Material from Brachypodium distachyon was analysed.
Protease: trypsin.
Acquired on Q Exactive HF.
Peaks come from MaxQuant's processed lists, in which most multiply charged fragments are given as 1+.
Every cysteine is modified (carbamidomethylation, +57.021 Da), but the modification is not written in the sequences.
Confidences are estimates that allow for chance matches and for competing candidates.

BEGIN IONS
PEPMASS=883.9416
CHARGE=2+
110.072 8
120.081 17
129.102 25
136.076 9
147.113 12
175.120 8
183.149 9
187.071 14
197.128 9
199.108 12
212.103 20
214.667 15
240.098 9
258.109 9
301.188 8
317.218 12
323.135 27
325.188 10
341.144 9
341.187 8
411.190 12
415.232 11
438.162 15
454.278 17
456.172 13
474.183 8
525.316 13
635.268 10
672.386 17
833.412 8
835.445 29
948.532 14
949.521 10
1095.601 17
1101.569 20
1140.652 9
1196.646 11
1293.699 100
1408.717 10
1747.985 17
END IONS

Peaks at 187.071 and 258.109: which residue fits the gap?
The interval measures 71.038 and matches alanine (A), residue mass 71.037.

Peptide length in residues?
Number of residues: 16.

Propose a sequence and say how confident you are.
1. EGATDPTFLYFAHGLK	99%

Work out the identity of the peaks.
147.113: y1, 317.218: y3, 454.278: y4, 525.316: y5, 672.386: y6, 835.445: y7, 948.532: y8, 1095.601: y9, 1196.646: y10, 1293.699: y11, 1408.717: y12, 187.071: b2, 258.109: b3, 474.183: b5, 129.102: y1-H2O, 240.098: b3-H2O, 341.144: b4-H2O, 456.172: b5-H2O, 199.108: internal PT, 110.072: H immonium, 120.081: F immonium, 136.076: Y immonium